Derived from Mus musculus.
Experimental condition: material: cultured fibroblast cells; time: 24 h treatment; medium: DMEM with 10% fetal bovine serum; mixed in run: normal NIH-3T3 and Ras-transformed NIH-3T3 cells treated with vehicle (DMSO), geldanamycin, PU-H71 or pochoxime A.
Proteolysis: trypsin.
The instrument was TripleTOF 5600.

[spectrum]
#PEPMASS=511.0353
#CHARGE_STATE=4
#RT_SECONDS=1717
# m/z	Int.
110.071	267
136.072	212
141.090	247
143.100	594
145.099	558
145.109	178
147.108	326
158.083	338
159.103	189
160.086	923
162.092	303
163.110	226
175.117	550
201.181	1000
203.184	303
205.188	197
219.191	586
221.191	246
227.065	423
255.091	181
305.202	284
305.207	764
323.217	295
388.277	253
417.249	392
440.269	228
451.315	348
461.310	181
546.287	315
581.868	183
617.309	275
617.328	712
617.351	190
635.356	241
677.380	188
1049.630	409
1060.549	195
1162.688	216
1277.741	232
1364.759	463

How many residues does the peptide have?
12 residues.

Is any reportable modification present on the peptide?
Yes; acetylation on the N-terminus, an iTRAQ 8-plex tag on K3 and an iTRAQ 8-plex tag on K7.

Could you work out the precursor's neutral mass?
The calculation (m/z − 1.00728) × 4 returns 2040.112 Da.

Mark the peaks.
* 175.117 = y1
* 417.249 = y3
* 546.287 = y4
* 617.328 = y5
* 1049.630 = y6
* 1162.688 = y7
* 581.868 = y7++
* 1277.741 = y8
* 1364.759 = y9
* 677.380 = b3
* 227.065 = b2-H2O

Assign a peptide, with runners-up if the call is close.
1. [Acetyl]-SDK[iTRAQ8plex]SDLK[iTRAQ8plex]AELER (firm, 99%)

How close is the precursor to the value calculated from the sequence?
Calc. m/z 511.0401, error -9.4 ppm.

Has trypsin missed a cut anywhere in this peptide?
It contains 2, located after K3 and K7.

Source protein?
Cytoplasmic dynein 1 intermediate chain 2 (Dync1i2, O88487), residues 2 to 13; it is shared, with other genes numbering 1.

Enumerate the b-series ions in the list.
b3.